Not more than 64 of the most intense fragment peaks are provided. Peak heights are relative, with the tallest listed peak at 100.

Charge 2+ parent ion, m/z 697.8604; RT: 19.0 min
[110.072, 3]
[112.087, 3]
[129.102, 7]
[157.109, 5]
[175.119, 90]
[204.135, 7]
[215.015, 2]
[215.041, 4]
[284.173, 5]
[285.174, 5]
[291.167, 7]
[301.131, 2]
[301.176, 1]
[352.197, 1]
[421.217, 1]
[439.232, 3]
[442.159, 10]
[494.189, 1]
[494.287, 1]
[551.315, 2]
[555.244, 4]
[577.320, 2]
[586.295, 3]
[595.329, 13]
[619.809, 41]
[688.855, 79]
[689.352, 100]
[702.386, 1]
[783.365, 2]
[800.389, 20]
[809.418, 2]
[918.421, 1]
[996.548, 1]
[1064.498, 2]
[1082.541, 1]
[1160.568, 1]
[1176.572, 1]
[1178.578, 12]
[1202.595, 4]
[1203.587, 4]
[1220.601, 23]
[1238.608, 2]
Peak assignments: {"112.09": "imm R-17", "157.11": "y1-18", "175.12": "y1", "421.22": "internal TYR", "494.29": "y3", "577.32": "y4-18", "586.30": "b5", "595.33": "y4", "619.81": "y10^2+", "688.86": "precursor-18^2+", "689.35": "precursor-17^2+", "783.37": "b7-17", "800.39": "b7", "809.42": "y6", "1064.50": "b9", "1202.60": "b10-18", "1203.59": "b10-17", "1220.60": "b10", "1238.61": "y10"}
ID: RTAQEVDTYRR (0.99)
Chemical formula: C57H95N21O20; Monoisotopic mass: 1393.7062 Da; Mass error: +0.0 ppm; Share of listed intensity explained: 83%; Backbone bonds with an ion: 6 of 10; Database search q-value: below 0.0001

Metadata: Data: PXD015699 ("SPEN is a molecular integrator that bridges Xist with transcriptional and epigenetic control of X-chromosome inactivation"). Source species: Mus musculus. For digestion, trypsin was used. Fragment spectra were generated by HCD and measured on Q Exactive HF-X.